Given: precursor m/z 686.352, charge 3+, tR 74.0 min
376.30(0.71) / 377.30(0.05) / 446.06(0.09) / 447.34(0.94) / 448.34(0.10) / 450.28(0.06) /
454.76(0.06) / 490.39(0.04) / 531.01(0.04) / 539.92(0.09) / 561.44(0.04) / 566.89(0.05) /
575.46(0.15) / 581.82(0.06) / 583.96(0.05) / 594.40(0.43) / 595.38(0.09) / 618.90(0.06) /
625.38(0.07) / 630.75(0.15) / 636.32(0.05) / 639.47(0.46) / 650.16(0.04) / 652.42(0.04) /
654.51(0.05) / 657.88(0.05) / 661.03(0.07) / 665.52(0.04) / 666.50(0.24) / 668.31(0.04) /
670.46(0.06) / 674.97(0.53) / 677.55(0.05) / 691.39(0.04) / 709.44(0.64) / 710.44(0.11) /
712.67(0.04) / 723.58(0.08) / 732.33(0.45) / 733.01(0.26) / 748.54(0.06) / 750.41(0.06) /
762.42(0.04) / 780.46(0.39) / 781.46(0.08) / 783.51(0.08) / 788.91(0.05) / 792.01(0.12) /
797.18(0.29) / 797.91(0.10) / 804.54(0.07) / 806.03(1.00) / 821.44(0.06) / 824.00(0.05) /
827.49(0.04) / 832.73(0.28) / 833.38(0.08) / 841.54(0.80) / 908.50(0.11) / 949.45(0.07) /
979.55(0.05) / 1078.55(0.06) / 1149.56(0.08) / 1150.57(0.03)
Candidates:
1. AHAAVWNAQEAQADFAK[TMT6plex]	0.99
Share of listed intensity explained: 75%; Bonds covered: 12 of 16; Source protein: AH receptor-interacting protein (AIP, O00170); Species: Homo sapiens
Fragment ions:
b15^2+	806.03
y2	447.34
b16^2+	841.54
y1	376.30
y4	709.44
b13^2+	674.97
b12^2+	639.47
b14^2+ or b7-18	732.33
y3	594.40
y5	780.46
b11^2+	575.46
y4 M+1	710.44
y6	908.50
y2 M+1	448.34
b10^2+	539.92
y3 M+1	595.38
b11	1149.56
b14-18^2+	723.58
y5 M+1	781.46
b9	949.45
b10	1078.55
b5	450.28
y9^2+	618.90
y6^2+	454.76
b7	750.41
b8	821.44
y10^2+	654.51
b6	636.32
y7	979.55
y1 M+1	377.30
y7^2+	490.39
y5-18	762.42
y4-18	691.39
b11 M+1	1150.57

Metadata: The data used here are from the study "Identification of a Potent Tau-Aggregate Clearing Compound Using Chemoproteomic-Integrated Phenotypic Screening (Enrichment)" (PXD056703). Material from Homo sapiens was analysed. Live SH-SY5Y cells treated with probe (5 µM) ± competitor (25 µM) 30 min; lysis, CuAAC click to biotin-azide, MeOH/CHCl3 precipitation, reduction/alkylation, streptavidin enrichment, on-bead trypsin digestion, TMT labelling, fractionation; Orbitrap Fusion Lumos. Proteolysis was carried out with trypsin. How were the spectra acquired? On Orbitrap Fusion Lumos, using CID. The fragment scans are low resolution (about ±0.5 m/z).